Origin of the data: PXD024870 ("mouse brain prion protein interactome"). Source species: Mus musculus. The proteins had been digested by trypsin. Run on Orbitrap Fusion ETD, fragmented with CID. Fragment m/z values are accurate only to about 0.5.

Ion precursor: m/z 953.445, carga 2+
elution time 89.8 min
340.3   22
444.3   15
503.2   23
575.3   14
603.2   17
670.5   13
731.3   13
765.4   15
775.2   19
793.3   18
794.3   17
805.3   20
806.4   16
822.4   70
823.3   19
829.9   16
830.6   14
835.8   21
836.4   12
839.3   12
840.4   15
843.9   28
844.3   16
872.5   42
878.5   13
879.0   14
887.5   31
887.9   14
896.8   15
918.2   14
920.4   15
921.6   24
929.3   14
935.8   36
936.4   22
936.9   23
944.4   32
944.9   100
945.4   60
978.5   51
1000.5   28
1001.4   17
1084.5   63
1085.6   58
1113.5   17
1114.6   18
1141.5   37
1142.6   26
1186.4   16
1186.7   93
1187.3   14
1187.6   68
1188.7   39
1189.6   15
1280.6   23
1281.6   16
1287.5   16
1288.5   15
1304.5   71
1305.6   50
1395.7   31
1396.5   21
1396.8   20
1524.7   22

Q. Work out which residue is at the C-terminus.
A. That is asparagine (N).

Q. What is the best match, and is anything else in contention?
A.
* YPNQVYYRPVDQYSN | 99%

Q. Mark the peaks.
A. 503.2 is b_4 | 765.4 is b_6 | 822.4 is y_7 | 823.3 is y_7 iso1 | 843.9 is b_13 2+ | 887.5 is b_14 2+ | 944.9 is prec-H2O 2+ | 945.4 is prec-NH3 2+ | 978.5 is y_8 | 1084.5 is b_8 | 1141.5 is y_9 | 1142.6 is y_9 iso1 | 1280.6 is b_10 | 1281.6 is b_10 iso1 | 1304.5 is y_10 | 1305.6 is y_10 iso1 | 1395.7 is b_11 | 1396.5 is b_11 iso1

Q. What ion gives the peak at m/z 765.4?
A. m/z 765.4 is due to b_6, that is, the first 6 residues (YPNQVY), charge 1+.